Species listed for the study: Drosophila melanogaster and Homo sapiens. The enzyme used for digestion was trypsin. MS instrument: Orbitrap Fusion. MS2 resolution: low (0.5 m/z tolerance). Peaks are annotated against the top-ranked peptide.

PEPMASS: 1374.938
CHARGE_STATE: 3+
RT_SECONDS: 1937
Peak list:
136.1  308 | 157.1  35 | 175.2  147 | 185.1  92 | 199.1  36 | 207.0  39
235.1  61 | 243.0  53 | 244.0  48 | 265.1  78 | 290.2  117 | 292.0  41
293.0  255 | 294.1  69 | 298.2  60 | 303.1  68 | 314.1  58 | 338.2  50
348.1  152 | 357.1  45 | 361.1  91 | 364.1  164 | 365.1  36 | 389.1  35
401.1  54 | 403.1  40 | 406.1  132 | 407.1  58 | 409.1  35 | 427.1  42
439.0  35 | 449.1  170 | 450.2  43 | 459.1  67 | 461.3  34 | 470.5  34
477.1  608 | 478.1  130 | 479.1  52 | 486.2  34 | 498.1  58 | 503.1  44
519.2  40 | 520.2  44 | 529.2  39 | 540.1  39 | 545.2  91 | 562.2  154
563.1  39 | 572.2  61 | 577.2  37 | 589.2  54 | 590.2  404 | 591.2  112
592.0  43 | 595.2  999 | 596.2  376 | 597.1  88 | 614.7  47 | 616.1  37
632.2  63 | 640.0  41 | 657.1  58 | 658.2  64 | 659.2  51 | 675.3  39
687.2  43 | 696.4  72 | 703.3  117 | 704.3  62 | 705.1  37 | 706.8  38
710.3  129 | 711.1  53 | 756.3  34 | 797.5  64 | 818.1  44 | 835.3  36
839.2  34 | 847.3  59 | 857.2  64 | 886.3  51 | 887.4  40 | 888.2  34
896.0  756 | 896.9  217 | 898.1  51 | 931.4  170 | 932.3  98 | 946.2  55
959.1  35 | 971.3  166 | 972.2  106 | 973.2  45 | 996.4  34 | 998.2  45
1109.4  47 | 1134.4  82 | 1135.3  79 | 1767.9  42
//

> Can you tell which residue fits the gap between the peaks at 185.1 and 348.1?
Difference 163.0, in line with tyrosine (Y) (residue mass 163.1).

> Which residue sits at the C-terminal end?
Arginine (R).

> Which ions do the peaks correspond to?
mz,ion
175.2,y1
290.2,y2
361.1,y3
498.1,y4
595.2,y5
298.2,y5++
710.3,y6
971.3,y8
486.2,y8++
1134.4,y9
847.3,y15++
896.0,y16++
931.4,y17++
185.1,b2
348.1,b3
477.1,b4
590.2,b5
703.3,b6
1109.4,b9
577.2,y5-H2O
572.2,b5-H2O
562.2,a5
675.3,a6
136.1,imm. Y
478.1,b4 13C
591.2,b5 13C
596.2,y5 13C
704.3,b6 13C
711.1,y6 13C
972.2,y8 13C

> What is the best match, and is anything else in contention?
LAYEIIDQYFTDEGEQTNMAPTSDGAQYNFDPHADR
Match confidence: 0.99

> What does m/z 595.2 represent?
You are looking at y5 at m/z 595.2, which corresponds to the last 5 residues (PHADR), charge 1+.

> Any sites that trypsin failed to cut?
None.